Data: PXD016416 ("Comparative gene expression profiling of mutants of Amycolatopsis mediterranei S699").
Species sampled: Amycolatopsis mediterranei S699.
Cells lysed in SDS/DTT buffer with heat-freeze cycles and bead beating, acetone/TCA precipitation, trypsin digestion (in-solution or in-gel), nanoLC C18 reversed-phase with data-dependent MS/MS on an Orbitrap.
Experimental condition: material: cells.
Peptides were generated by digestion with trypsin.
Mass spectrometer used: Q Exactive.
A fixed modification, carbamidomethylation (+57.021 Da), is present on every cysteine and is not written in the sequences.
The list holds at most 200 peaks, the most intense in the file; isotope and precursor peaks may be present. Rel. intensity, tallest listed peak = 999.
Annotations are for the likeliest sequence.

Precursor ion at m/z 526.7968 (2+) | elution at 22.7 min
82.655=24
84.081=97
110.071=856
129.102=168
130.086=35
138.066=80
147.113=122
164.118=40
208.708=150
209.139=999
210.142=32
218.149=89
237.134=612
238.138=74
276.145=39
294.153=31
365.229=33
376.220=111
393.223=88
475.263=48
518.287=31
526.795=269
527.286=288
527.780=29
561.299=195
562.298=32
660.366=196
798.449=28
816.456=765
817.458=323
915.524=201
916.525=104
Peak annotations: 147.113 is y1, 218.149 is y2, 376.220 is y4, 561.299 is y6, 660.366 is y7, 816.456 is y9, 915.524 is y10, 237.134 is b2, 294.153 is b3, 393.223 is b4, 129.102 is y1-H2O, 130.086 is y1-NH3, 798.449 is y9-H2O, 276.145 is b3-H2O, 209.139 is a2, 365.229 is a4, 518.287 is p-NH3^2+, 526.795 is p^2+, 84.081 is imm. K-NH3, 110.071 is imm. H, 210.142 is a2 isotope, 238.138 is b2 isotope, 562.298 is y6 isotope, 817.458 is y9 isotope, 916.525 is y10 isotope
Ranking:
  HVGVVGQGTAK | confident
Chemical formula: C45H77N15O14; From protein: Uncharacterized protein (RAM_45390, A0A9R0P731); Protein's organism: Amycolatopsis mediterranei; Neutral mass: 1051.579 Da